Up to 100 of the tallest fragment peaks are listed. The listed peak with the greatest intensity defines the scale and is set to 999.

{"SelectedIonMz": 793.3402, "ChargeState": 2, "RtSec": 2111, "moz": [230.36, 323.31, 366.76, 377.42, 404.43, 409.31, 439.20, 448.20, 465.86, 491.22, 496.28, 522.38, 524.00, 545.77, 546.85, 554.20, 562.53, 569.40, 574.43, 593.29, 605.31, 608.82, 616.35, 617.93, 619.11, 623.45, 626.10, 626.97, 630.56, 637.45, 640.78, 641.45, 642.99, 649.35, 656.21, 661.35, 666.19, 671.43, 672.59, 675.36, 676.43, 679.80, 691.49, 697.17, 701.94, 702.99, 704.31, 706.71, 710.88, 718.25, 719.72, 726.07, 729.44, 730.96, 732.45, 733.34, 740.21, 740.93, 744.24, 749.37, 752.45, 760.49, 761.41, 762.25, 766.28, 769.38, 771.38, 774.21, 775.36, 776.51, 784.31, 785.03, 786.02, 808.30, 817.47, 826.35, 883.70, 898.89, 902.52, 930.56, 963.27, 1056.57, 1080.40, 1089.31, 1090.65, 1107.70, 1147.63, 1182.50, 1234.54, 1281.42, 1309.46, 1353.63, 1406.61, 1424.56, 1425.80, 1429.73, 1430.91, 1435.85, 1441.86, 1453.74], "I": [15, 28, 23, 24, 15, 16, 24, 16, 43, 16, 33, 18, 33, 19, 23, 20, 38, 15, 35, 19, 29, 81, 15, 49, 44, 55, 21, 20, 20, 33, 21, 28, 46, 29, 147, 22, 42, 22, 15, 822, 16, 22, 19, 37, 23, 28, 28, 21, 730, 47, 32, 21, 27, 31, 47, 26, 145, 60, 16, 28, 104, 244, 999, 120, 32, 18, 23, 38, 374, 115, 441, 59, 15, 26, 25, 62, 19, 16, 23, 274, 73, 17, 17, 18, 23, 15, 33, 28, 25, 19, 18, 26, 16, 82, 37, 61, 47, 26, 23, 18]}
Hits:
#1 (+304.21)-SC(+57.02)AHGIC(+57.02)GSDAM(+15.99) (secure, 99%)
Mods: a TMTpro tag on the N-terminus, carbamidomethylation on C2, carbamidomethylation on C7 and oxidation on M12; Precursor error: +0.2 ppm; Bond coverage: 9 of 11; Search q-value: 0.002; Termini: one end was not made by the enzyme; Residues whose order the peaks leave open: S1-A3
Peak assignments: {"y4+": 439.20, "y5+": 496.28, "b3-H2O+": 605.31, "b9-H2O++": 608.82, "b3+": 623.45, "y6+": 656.21, "b10++": 675.36, "b11++": 710.88, "a4+": 732.45, "b4+": 760.49, "precursor-H2O++": 784.31, "y8-H2O+": 808.30, "b5+": 817.47, "y8+": 826.35, "a6+": 902.52, "b6+": 930.56, "b7+": 1090.65, "b8+": 1147.63, "b9+": 1234.54}

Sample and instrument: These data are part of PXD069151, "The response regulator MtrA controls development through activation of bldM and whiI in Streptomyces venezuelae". Sample: Streptomyces venezuelae. Conditions of this sample: strain: NRRL B-65442; material: mycelium from agar colonies; time: 5 days; mixed channels: wild type and mtrA deletion, each on MYM agar and R2YE agar; genome: NZ_CP018074.1. The protein sample was treated with trypsin for digestion. Mass spectrometer: Orbitrap Eclipse. Fragmentation method: CID. Expect fragment mass errors of up to 0.5 m/z.